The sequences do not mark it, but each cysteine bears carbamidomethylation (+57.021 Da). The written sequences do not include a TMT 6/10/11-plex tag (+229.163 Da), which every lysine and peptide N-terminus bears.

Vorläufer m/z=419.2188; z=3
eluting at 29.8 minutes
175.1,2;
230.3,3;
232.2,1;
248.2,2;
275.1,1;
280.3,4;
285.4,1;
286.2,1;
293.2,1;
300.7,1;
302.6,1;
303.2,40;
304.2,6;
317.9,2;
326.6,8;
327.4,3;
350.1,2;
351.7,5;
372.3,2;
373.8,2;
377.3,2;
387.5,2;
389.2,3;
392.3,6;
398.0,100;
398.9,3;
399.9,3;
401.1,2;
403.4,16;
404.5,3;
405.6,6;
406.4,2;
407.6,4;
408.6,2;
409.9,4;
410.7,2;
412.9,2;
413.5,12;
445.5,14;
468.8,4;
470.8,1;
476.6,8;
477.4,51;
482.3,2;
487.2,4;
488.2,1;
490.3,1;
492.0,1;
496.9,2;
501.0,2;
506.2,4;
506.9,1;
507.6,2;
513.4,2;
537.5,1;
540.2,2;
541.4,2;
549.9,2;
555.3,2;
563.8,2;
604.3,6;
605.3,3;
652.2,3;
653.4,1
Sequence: M[+15.9949]INPHDQR 0.98
PTMs: oxidation on M1
Formula: C49[13C]4H87N16[15N]O16S
Calculated monoisotopic mass: 1254.6342 Da
Mass error: +0.3 ppm
Matched intensity: 33%
Bond coverage: 4 of 7
Observed mass: 1254.635 Da
Order not fixed by the main ion series: I2-N3, H5-D6, Q7-R8
What each peak is:
mz,ion
303.2,y2
326.6,y5++
377.3,b1
413.5,prec-H2O+++
477.4,b6++
555.3,y4
604.3,b3
605.3,b3 M+1
652.2,y5
653.4,y5 M+1

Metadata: The material is from Paratrimastix pyriformis. Cleavage enzyme: trypsin. Note that the data were acquired on Orbitrap Fusion with CID fragmentation. MS2 resolution: low (0.5 m/z tolerance).